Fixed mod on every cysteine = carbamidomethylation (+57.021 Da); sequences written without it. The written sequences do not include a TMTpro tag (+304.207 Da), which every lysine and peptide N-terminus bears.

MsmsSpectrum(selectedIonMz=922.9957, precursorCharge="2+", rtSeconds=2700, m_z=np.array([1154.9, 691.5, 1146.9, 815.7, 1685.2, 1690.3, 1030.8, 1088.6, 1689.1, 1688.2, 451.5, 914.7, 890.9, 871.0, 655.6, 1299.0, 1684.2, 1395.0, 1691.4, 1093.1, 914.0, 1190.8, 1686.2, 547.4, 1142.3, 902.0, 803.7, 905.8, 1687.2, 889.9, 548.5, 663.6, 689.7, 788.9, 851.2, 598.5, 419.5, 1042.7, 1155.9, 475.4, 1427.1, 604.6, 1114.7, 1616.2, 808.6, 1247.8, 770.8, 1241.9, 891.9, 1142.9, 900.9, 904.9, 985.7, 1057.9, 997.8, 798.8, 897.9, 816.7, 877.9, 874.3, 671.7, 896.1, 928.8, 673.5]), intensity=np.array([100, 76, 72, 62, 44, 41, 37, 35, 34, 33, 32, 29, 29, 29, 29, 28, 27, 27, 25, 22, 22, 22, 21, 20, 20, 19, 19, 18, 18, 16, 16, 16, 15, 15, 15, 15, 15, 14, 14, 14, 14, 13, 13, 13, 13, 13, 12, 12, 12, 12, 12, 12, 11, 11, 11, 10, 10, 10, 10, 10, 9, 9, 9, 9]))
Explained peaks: 451.5 [y1], 598.5 [y2], 655.6 [y3], 815.7 [y4], 928.8 [y5], 1057.9 [y6], 1154.9 [y7], 1241.9 [y8], 1299.0 [y9], 1427.1 [y10], 419.5 [b1], 547.4 [b2], 604.6 [b3], 691.5 [b4], 1030.8 [b7], 1190.8 [b8], 1247.8 [b9], 1395.0 [b10], 673.5 [b4-H2O], 663.6 [a4], 816.7 [y4+i], 1155.9 [y7+i]
Best match: NQGSPEICGFK 99%
Modifications: only the fixed ones
Theoretical neutral mass: 1843.9748 Da
Matched intensity: 41%
Bonds covered: 10 of 10
Taxon: Homo sapiens
Order taken from the database: none

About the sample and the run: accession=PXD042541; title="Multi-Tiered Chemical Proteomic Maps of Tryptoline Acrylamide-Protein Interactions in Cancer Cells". The sample was sourced from Homo sapiens. Human cancer cells treated with alkynylated stereoprobes; labelled proteins enriched and analysed by multiplexed chemoproteomic LC-MS/MS on Orbitrap Fusion/Eclipse. Sample conditions: strain: Ramos; material: cells. Enzyme: trypsin. How were the ions fragmented? By CID. MS2 resolution: low (0.5 m/z tolerance).